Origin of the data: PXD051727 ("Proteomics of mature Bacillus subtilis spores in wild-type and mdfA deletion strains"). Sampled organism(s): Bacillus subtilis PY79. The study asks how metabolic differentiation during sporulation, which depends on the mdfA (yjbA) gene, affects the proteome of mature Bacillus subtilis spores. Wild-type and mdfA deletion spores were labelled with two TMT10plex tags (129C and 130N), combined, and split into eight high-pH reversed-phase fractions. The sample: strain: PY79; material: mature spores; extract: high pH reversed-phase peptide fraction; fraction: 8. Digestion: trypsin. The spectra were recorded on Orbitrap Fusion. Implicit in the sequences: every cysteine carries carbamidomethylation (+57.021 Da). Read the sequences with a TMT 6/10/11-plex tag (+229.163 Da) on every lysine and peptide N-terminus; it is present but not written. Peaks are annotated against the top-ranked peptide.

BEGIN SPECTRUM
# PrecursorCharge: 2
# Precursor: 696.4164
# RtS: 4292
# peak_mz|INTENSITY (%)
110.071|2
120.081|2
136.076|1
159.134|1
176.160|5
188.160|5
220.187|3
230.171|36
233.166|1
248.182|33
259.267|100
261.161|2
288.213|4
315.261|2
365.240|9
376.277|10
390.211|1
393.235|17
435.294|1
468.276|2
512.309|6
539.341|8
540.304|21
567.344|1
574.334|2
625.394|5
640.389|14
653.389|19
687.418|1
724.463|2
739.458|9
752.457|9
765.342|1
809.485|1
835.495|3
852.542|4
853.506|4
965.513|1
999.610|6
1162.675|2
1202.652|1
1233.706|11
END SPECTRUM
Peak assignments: [(376.277, "y1"), (539.341, "y2"), (640.389, "y3"), (739.458, "y4"), (852.542, "y5"), (999.610, "y6"), (393.235, "b1"), (540.304, "b2"), (653.389, "b3"), (752.457, "b4"), (853.506, "b5"), (835.495, "b5-H2O"), (365.240, "a1"), (512.309, "a2"), (625.394, "a3"), (724.463, "a4"), (687.418, "precursor-H2O++"), (120.081, "imm. F"), (136.076, "imm. Y"), (230.171, "intact tag")]
Potential peptides:
  YFLVTYK, probability 90%
Modified residues: only the fixed ones | Molecular formula: C64[13C]8H108N10[15N]2O15 | Share of listed intensity explained: 50% | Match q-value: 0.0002 | Protein match: Tyrosine--tRNA ligase 1 (tyrS1, P22326) | Position in protein: 416-422